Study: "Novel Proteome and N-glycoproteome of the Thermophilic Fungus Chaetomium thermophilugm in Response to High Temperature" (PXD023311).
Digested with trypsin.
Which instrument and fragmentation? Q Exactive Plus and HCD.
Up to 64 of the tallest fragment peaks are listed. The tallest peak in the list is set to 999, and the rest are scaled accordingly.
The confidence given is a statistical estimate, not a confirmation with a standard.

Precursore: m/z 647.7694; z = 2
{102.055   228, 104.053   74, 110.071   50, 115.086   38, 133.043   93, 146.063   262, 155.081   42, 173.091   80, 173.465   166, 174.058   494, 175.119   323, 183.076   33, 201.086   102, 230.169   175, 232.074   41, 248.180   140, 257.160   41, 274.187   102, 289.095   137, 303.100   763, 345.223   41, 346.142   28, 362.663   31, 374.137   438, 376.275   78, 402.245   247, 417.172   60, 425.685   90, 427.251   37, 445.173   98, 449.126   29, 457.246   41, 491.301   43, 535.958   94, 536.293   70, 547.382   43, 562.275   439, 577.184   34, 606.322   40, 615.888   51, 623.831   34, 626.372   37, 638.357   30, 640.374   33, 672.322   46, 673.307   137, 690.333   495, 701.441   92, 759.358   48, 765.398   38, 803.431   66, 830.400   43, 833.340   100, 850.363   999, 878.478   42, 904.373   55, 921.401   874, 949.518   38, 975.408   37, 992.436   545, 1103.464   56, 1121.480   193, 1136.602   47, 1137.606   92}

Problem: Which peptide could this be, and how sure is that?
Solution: (+42.01)-MEAAC(+57.02)QC(+57.02)GAVR [99%]

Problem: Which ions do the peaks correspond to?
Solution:
mz,ion
102.055,Imm-E
104.053,Imm-M
133.043,Imm-C(cam)
146.063,a1
173.091,int. EA-CO
174.058,b1
175.119,y1
183.076,int. EA-H2O
201.086,int. EA
232.074,int. AC(+57.02)
257.160,y2-NH3
274.187,y2
289.095,int. C(+57.02)Q
303.100,b2
345.223,y3
346.142,a3
374.137,b3
402.245,y4
417.172,y7-NH3^2
425.685,y7^2
445.173,b4
449.126,int. C(+57.02)QC(+57.02)
562.275,y5
673.307,y6-NH3
690.333,y6
833.340,y7-NH3
850.363,y7
904.373,y8-NH3
921.401,y8
975.408,y9-NH3
992.436,y9
1103.464,y10-H2O
1121.480,y10

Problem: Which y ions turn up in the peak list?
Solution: y1, y2, y3, y4, y5, y6, y7, y8, y9 and y10.

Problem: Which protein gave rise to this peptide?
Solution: CENP-V/GFA domain-containing protein (CTHT_0058930, G0SCZ6, Chaetomium thermophilum), residues 1 to 11.

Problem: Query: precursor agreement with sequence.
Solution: The m/z should be 647.7705 in theory, so the error is -1.7 ppm.